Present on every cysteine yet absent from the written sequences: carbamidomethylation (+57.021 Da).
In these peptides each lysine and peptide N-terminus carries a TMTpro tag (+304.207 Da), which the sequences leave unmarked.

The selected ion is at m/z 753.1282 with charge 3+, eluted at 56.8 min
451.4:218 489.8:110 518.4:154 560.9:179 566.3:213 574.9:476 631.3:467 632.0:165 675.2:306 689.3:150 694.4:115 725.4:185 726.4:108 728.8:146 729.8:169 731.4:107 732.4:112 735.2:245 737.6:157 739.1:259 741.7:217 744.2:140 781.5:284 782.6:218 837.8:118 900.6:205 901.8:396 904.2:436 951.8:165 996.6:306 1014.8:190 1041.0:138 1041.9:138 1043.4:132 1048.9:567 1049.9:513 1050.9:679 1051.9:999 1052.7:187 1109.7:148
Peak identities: {"y1+": 451.4, "y2+": 566.3, "y3+": 694.4, "y4+": 781.5, "y6+": 996.6, "y7+": 1109.7, "b1+": 737.6, "b4++": 518.4, "b5++": 574.9, "b6++": 631.3, "b7++": 675.2, "b8++": 739.1, "b11++": 904.2, "b3++ or y6-H2O++": 489.8}
ID: KLQGILSQSQDK (99%)
PTMs: only the fixed ones | Formula: C81[13C]21H176N20[15N]6O29 | Calculated monoisotopic mass: 2256.3623 Da | Precursor mass error: +0.2 ppm | Matched intensity: 36% | Bond coverage: 9 of 11 | Organism: Homo sapiens | Observed mass: 2256.363 Da | Order not shown by the fragments: L2-G4

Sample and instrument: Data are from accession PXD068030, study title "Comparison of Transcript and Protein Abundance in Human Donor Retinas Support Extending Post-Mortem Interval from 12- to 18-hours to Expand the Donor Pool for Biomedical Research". The sample derives from Homo sapiens. Sample details: material: retina (macular punch inferior to fovea); mixed in multiplex: post-mortem interval 12 h and 18 h, 7 donors; fraction: high pH fraction 40% acetonitrile. The sample was digested using trypsin. These are CID spectra acquired on Orbitrap Eclipse. Fragment masses are of low resolution, good to about 0.5 m/z.